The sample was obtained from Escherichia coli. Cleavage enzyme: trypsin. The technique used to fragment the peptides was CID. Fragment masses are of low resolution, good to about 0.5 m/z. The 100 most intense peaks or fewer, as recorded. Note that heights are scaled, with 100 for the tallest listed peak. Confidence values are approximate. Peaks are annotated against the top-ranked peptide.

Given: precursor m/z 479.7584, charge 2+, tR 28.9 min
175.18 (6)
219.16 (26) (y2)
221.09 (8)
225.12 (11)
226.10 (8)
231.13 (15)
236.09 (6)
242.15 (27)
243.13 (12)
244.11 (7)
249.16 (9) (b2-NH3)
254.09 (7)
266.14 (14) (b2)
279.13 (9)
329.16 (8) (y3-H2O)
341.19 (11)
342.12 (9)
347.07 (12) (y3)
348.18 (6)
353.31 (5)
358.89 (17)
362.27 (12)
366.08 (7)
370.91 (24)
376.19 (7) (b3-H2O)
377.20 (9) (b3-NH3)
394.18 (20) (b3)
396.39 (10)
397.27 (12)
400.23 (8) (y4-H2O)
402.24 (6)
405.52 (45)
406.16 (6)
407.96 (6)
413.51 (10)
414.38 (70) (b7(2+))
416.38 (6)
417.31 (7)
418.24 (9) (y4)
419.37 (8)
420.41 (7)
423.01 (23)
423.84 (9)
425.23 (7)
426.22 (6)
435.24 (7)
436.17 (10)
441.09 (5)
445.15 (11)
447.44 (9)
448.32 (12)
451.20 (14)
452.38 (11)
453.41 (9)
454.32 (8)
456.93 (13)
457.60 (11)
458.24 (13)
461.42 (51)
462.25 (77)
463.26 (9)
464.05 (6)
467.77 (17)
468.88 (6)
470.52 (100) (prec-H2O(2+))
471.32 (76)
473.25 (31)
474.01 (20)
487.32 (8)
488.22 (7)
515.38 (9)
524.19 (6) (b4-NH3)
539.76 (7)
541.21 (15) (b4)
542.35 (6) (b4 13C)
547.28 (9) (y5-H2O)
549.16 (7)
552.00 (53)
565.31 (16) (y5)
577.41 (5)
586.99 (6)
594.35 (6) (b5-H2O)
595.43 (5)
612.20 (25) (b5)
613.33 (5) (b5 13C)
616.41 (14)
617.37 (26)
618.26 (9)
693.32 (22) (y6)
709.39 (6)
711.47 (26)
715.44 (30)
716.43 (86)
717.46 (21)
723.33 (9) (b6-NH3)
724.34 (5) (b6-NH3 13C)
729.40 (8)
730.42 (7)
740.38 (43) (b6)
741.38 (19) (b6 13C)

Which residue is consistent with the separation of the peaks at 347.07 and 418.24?
The spacing comes out at 71.17. That corresponds to alanine (A), residue mass 71.04.

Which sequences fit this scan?
KHQFAQSL, 99%